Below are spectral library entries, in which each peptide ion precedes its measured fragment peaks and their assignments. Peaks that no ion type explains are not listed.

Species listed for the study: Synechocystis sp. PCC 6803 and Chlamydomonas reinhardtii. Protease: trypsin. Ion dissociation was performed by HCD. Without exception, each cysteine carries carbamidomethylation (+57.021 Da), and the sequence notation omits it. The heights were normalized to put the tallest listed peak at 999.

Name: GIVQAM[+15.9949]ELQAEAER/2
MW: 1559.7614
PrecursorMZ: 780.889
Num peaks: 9
171.1120 577 b2
504.2445 695 y4
703.3355 574 y6
816.4191 999 y7
945.4642 719 y8
1028.4968 693 y9-CH4SO
1099.5359 798 y10-CH4SO
1163.5280 933 y10
1291.5974 789 y11
Estimated confidence: high

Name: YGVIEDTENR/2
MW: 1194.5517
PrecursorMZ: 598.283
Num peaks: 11
136.0753 463 Imm-Y
221.0919 590 b2
289.1625 106 y2
320.1592 265 b3
519.2505 357 y4
634.2772 313 y5
745.3047 102 y6-H2O
763.3198 811 y6
876.4044 999 y7
975.4683 108 y8
1032.4951 217 y9
Estimated confidence: high

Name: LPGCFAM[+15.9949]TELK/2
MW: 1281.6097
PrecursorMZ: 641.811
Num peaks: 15
129.1019 158 y1-H2O
130.0861 170 y1-NH3
147.1124 378 y1
183.1489 259 a2
260.1969 233 y2
315.1126 250 int PGC
490.2889 146 y4
553.2703 457 y10-CH4SO++
585.2693 999 y10++
637.3203 153 y5
708.3586 304 y6
855.4266 282 y7
1008.4818 551 y9-CH4SO
1072.4811 647 y9
1169.5298 252 y10
Estimated confidence: high